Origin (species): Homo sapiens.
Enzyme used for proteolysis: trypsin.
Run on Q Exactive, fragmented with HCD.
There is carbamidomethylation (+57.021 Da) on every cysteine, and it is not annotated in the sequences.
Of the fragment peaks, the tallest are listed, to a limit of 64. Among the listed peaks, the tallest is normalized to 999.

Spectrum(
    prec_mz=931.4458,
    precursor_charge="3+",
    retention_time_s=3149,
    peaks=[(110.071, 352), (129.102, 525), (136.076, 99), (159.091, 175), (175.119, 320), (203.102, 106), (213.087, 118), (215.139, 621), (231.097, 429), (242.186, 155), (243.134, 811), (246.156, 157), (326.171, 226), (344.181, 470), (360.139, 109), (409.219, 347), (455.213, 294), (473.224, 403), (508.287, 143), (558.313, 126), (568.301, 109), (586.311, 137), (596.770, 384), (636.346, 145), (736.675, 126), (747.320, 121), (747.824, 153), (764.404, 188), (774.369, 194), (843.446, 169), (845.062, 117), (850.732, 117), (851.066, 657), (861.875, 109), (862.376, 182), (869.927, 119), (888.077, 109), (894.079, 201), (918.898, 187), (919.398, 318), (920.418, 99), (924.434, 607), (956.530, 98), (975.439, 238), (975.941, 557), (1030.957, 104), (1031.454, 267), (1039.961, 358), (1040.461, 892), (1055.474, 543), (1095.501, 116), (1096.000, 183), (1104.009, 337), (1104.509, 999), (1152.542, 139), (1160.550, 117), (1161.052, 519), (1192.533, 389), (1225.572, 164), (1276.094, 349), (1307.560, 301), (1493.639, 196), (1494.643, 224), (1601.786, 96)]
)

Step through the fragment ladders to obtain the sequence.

The precursor is at m/z 931.4458, its charge is 3+, and its neutral mass is 2791.316 Da.

In the y series, reading runs from the C-terminus and begins at water plus a proton (19.018):
y1 175.119: +156.101 = R
y2 246.156: +71.037 = A
y3 409.219: +163.063 = Y
y4 508.287: +99.068 = V
y5 636.346: +128.059 = Q
y6 764.404: +128.058 = Q
y7 924.434: +160.030 = C(+57.02)
y8 1055.474: +131.040 = M
y9 1192.533: +137.059 = H
y10 1307.560: +115.027 = D
y11 1493.639: +186.079 = W
Gap between the last y ion and the whole peptide (MH+): 1298.68 = residues not identified by this step

The b series is read from the N-terminus and starts from a proton (1.007):
b2 243.134: +242.127 = a gap that may be E + L/I, or K + N (this step gives no order)
b3 344.181: +101.047 = T
b4 473.224: +129.043 = E
b5 586.311: +113.087 = L/I
b7 843.446: +257.135 = a gap that may be A + W, or E + K, or R + T (this step gives no order)
b8 956.530: +113.084 = L/I

Joining the ladders at b 956.530 and y 1493.639: 343.16 = residues not identified by this step

That gives <242.127>TEL<257.135>L<343.16>WDHMCQQVYAR; these steps do not settle the rest. Leu and Ile weigh the same, so both are written L.

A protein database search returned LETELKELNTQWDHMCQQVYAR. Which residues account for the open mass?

The gap of 242.127 is LE, calculated 242.127.
The gap of 257.135 is KE, calculated 257.138.
The gap of 343.16 is NTQ, calculated 343.149.
Peptide mass: 2791.306 Da (calculated).

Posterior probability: 99%
Assignments:
mz,ion
110.071,immonium H
136.076,immonium Y
159.091,immonium W
175.119,y1
203.102,int(ET-28)
213.087,int(ET-18)
215.139,a2
231.097,int(ET)
242.186,int(LK)
243.134,b2
246.156,y2
326.171,b3-18
344.181,b3
360.139,int(ETE)
409.219,y3
455.213,b4-18
473.224,b4
508.287,y4
558.313,a5
568.301,b5-18
586.311,b5
596.770,y9^2
636.346,y5
747.320,y11^2
747.824,y11^2+i
764.404,y6
843.446,b7
850.732,y20^3
861.875,y13^2
862.376,y13^2+i
918.898,y14^2
919.398,y14^2+i
924.434,y7
956.530,b8
975.439,y15^2
1030.957,y16-18^2
1031.454,y16-17^2
1039.961,y16^2
1055.474,y8
1095.501,y17-17^2
1096.000,y17-17^2+i
1104.009,y17^2
1160.550,y18^2
1192.533,y9
1307.560,y10
1493.639,y11
1494.643,y11+i